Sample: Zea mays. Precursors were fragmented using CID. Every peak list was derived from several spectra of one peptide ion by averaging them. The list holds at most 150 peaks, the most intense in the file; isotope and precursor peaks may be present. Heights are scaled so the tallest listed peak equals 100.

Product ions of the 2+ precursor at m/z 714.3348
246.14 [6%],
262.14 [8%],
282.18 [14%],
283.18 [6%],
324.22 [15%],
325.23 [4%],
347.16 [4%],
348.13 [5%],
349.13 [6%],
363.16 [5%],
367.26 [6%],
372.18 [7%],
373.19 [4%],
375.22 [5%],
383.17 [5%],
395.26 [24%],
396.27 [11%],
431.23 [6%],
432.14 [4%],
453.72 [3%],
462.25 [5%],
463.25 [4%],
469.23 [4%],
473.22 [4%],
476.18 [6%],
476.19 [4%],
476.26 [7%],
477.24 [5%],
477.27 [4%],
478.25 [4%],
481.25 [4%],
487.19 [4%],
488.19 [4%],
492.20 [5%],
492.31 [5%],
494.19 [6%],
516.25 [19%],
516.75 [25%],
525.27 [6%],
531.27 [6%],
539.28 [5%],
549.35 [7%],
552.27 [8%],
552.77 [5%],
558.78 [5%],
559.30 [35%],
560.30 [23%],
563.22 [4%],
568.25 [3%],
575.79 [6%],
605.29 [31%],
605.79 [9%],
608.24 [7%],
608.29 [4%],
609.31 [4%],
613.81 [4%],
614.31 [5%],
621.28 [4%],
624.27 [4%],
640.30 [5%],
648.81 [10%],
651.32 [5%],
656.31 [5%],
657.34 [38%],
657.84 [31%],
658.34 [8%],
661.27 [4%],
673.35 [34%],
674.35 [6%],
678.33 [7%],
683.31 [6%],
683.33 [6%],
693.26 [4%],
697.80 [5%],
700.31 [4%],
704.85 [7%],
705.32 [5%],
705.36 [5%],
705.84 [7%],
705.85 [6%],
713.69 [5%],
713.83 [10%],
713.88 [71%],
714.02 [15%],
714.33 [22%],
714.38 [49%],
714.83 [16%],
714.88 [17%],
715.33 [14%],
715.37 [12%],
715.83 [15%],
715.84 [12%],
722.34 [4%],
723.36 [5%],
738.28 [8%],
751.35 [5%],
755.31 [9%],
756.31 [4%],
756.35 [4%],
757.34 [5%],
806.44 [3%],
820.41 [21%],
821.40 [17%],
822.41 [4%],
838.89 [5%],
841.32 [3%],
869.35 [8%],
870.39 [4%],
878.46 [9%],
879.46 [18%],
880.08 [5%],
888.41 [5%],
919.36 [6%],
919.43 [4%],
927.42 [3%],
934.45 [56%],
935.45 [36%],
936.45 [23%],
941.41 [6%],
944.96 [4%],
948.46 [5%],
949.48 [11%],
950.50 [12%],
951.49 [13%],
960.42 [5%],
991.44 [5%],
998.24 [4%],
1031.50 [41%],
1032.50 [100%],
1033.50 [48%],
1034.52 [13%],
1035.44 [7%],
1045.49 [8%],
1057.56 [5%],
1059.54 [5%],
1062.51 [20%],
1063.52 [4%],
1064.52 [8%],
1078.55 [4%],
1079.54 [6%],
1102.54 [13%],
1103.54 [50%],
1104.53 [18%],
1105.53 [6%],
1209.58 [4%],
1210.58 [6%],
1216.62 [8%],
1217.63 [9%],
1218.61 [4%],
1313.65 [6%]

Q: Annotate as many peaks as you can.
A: y2 262.14, b3-H2O 348.13, internal SFQ 363.16, y3 375.22, y4 462.25, b4-H2O 476.19, b4 494.19, y5 559.30, y5 13C 560.30, y10++ 605.29, y10++ 13C 605.79, b5 608.24, y11-NH3++ 640.30, y11++ 648.81, y6-NH3 656.31, y6 673.35, y6 13C 674.35, p-H2O++ 705.32, p-H2O++ 13C 705.84, p++ 714.33, p++ 13C 714.83, p++ 13C2 715.33, p++ 13C3 715.83, p++ 13C3 715.84, b6-NH3 738.28, b6 755.31, b6 13C 756.31, y7 820.41, y7 13C 821.40, y7 13C2 822.41, b7 869.35, y8 934.45, y8 13C 935.45, y8 13C2 936.45, b9-H2O 1035.44, y9-NH3 1045.49, y9 1062.51, y9 13C 1063.52, y10 1209.58

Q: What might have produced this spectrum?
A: MSFQNFNPSIDK (0.99)

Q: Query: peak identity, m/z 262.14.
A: m/z 262.14, ion y2, the last 2 residues (DK), charge 1+.